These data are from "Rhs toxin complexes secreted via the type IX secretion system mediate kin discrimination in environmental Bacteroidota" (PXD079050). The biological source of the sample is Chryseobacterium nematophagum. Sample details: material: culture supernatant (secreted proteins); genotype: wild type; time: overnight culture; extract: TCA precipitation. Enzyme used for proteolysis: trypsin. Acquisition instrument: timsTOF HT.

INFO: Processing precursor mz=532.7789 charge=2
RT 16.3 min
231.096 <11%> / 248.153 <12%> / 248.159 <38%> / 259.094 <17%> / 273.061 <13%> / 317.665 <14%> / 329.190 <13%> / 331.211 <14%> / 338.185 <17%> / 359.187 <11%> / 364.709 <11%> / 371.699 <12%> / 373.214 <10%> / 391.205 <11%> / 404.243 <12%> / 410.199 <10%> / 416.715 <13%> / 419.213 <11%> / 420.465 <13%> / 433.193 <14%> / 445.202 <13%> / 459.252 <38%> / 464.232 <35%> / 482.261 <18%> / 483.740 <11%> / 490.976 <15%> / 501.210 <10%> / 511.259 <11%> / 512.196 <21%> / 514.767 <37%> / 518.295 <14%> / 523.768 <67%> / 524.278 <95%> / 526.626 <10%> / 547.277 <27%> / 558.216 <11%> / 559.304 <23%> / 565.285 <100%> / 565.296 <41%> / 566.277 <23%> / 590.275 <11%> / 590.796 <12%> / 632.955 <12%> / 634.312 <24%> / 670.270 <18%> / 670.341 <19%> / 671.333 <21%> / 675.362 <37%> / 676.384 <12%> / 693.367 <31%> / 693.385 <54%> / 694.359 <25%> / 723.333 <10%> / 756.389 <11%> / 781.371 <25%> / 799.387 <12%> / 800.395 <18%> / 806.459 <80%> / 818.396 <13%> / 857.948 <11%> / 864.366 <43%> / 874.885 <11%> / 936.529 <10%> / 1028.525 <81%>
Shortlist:
1. EEIKTSETK | confident, 99%
Modifications: none; Theoretical neutral mass: 1063.5397 Da; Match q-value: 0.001; Specificity: one end was not made by the enzyme
Explained peaks:
  231.096 a2
  248.159 y2
  259.094 b2
  338.185 y6-H2O 2+
  359.187 y3-H2O
  459.252 y8-H2O 2+
  464.232 y4
  482.261 b4-H2O
  523.768 parent-H2O 2+
  547.277 y5-H2O
  565.285 y5
  670.341 b6-H2O
  671.333 b6-NH3
  675.362 y6-H2O
  693.385 y6
  799.387 b7-H2O
  806.459 y7